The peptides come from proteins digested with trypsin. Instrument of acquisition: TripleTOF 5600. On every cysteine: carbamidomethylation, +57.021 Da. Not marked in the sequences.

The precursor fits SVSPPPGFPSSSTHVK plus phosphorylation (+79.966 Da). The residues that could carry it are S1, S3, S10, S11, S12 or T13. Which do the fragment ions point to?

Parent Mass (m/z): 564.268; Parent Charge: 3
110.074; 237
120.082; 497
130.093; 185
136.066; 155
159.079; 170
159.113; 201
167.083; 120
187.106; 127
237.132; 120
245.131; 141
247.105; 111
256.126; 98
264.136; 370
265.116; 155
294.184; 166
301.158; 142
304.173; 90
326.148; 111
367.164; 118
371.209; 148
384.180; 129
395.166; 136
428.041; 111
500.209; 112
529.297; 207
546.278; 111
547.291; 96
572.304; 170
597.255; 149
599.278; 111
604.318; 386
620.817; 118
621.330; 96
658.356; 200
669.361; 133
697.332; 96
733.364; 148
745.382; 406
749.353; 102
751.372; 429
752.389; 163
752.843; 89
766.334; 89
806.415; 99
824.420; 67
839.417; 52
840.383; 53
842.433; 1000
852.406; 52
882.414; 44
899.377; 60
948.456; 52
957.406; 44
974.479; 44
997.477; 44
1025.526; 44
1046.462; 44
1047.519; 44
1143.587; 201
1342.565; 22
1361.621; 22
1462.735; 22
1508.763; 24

S3 bears the modification, and the peptide is SVS(+79.97)PPPGFPSSSTHVK. On the basis of b2 at 187.106 and y14^2+ at 752.843, the site that fits is S3, not S1. A modification at S3 accounts for y7 at 745.382, y8 at 842.433 and y11 at 1143.587, whereas one at S10 does not. Ion evidence (y7 at 745.382, y8 at 842.433 and y11 at 1143.587) fits S3, not S11.

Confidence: 99%
Matched peaks:
mz,ion
658.356,y6
745.382,y7 +S
842.433,y8 +P
1143.587,y11 +PGF
620.817,y12^2+ +P
752.843,y14^2+ +S(+79.97)P
187.106,b2 +SV
824.420,y8-18
256.126,b3-98
547.291,b6-98
604.318,b7-98
751.372,b8-98
159.113,a2
110.074,immonium H
120.082,immonium F